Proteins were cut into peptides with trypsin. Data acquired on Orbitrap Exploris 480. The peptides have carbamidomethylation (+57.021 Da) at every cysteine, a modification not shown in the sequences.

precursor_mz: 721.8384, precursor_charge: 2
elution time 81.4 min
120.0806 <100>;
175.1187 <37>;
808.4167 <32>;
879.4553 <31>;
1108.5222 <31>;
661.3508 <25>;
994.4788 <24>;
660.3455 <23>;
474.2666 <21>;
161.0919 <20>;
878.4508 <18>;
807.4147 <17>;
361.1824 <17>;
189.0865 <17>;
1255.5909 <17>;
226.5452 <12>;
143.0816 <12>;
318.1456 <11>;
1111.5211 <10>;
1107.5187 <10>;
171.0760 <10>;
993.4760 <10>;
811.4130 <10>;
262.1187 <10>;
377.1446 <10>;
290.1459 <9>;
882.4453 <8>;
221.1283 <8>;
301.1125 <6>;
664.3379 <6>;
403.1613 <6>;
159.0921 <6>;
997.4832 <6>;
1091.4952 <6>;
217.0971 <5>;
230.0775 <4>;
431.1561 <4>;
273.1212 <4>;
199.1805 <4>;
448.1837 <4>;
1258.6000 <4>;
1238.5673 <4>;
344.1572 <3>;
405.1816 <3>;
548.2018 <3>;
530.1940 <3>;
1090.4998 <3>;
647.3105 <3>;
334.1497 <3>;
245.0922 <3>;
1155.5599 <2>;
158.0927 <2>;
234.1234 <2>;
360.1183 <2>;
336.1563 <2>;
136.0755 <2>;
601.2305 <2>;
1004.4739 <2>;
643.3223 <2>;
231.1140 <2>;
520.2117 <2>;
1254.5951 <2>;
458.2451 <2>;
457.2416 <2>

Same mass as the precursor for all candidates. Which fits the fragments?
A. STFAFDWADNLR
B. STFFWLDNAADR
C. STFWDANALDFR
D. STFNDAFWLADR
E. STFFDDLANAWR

It is D, STFNDAFWLADR. Number of matched b and y ions: 5 for A, 7 for B, 5 for C, 12 for D and 5 for E.

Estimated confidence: very high, 99%
Peak identities:
175.1187	y1 +R
290.1459	y2 +D
361.1824	y3 +A
474.2666	y4 +L
660.3455	y5 +W
807.4147	y6 +F
878.4508	y7 +A
993.4760	y8 +D
1107.5187	y9 +N
1254.5951	y10 +F
189.0865	b2 +ST
336.1563	b3 +F
158.0927	y1-NH3
273.1212	y2-NH3
344.1572	y3-NH3
457.2416	y4-NH3
643.3223	y5-NH3
1090.4998	y9-NH3
171.0760	b2-H2O
318.1456	b3-H2O
548.2018	b5-NH3
161.0919	a2
230.0775	ND internal
234.1234	FN-CO internal
262.1187	FN internal
301.1125	NDA internal
377.1446	FND internal
448.1837	FNDA internal
120.0806	immonium F
159.0921	immonium W